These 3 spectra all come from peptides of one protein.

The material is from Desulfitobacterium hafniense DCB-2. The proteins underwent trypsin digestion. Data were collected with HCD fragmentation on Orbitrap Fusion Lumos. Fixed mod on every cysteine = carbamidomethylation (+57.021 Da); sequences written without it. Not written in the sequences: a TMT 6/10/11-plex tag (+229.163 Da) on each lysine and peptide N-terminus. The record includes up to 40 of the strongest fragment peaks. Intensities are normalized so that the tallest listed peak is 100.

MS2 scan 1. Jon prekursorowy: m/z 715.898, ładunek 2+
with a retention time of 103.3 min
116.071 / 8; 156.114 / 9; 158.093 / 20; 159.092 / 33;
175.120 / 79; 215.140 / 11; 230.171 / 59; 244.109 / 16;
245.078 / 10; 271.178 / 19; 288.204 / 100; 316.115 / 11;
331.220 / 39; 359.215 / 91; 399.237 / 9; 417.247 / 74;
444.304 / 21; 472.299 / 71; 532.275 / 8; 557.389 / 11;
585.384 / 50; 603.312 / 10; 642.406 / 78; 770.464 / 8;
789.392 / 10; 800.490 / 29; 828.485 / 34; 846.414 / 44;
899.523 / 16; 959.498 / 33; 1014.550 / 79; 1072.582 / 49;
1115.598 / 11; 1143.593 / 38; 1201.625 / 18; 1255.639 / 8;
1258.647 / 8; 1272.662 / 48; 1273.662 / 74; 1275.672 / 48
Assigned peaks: {"y1-NH3": 158.093, "imm(W)": 159.092, "y1": 175.120, "cleaved tag": 230.171, "int(GW)": 244.109, "int(DE)": 245.078, "y2-NH3": 271.178, "y2": 288.204, "int(ADE)": 316.115, "a1": 331.220, "b1": 359.215, "y3-H2O": 399.237, "y3": 417.247, "a2": 444.304, "b2": 472.299, "y4": 532.275, "a3": 557.389, "b3": 585.384, "y5": 603.312, "b4": 642.406, "y6": 789.392, "a5": 800.490, "b5": 828.485, "y7": 846.414, "b6": 899.523, "y8": 959.498, "b7": 1014.550, "y9": 1072.582, "a8": 1115.598, "b8": 1143.593}
Suggested sequence: ELLGWADEIR
ID confidence: very strong

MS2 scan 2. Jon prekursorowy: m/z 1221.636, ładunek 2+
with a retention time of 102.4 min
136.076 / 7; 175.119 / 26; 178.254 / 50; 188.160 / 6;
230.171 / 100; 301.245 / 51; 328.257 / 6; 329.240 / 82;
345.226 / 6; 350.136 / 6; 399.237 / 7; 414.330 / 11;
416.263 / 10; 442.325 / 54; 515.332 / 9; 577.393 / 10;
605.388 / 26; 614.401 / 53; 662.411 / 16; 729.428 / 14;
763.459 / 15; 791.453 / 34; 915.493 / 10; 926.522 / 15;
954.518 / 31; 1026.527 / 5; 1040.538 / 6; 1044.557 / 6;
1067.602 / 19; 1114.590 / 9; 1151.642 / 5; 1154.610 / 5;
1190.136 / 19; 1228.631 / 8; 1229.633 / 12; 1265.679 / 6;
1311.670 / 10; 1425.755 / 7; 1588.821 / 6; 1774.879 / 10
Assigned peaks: {"imm(Y)": 136.076, "y1": 175.119, "cleaved tag": 230.171, "a1": 301.245, "b1": 329.240, "y3": 345.226, "int(YGE)": 350.136, "y4-NH3": 399.237, "a2": 414.330, "y4": 416.263, "b2": 442.325, "y5": 515.332, "a3": 577.393, "b3": 605.388, "y6": 614.401, "b4": 662.411, "y7": 729.428, "a5": 763.459, "b5": 791.453, "y9": 915.493, "a6": 926.522, "b6": 954.518, "y10-NH3": 1026.527, "b7": 1067.602, "y11": 1114.590, "y12": 1228.631, "y12 M+1": 1229.633, "y13-CH4SO": 1311.670}
Suggested sequence: VLYGEYLM(+15.99)NAQGEDVVAGIR
ID confidence: very strong

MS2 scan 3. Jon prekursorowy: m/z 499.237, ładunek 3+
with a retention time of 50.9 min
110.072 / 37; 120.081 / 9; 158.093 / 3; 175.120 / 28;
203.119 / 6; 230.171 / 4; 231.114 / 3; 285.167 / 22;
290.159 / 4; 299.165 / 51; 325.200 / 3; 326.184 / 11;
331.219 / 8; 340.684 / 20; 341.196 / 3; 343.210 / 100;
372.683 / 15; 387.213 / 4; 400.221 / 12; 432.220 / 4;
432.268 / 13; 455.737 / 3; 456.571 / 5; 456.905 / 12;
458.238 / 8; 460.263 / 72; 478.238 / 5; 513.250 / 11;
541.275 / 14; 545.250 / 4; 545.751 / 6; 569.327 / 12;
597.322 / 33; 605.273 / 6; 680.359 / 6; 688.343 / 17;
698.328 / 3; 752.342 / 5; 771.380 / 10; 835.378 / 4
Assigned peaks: {"imm(H)": 110.072, "imm(F)": 120.081, "y1-NH3": 158.093, "y1": 175.120, "cleaved tag": 230.171, "b3-H2O++": 290.159, "b3++": 299.165, "y3-H2O": 325.200, "y3-NH3": 326.184, "b1": 331.219, "y3": 343.210, "b4++": 372.683, "a2": 432.268, "y4": 458.238, "b2": 460.263, "y5-CH4SO": 541.275, "a3": 569.327, "b3": 597.322, "y5": 605.273, "b4-CH4SO": 680.359, "y6-CH4SO": 688.343, "y6": 752.342, "y7-CH4SO": 835.378}
Suggested sequence: TEHM(+15.99)FM(+15.99)DPAR
ID confidence: very strong

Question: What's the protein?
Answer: Pyruvate, phosphate dikinase (Dhaf_4251, B8FUI7).

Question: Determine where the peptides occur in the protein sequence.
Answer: VLYGEYLMNAQGEDVVAGIR (267-286), ELLGWADEIR (521-530), TEHMFMDPAR (560-569).

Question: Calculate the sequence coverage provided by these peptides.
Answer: The protein has 882 residues and they cover 40 of them (5%).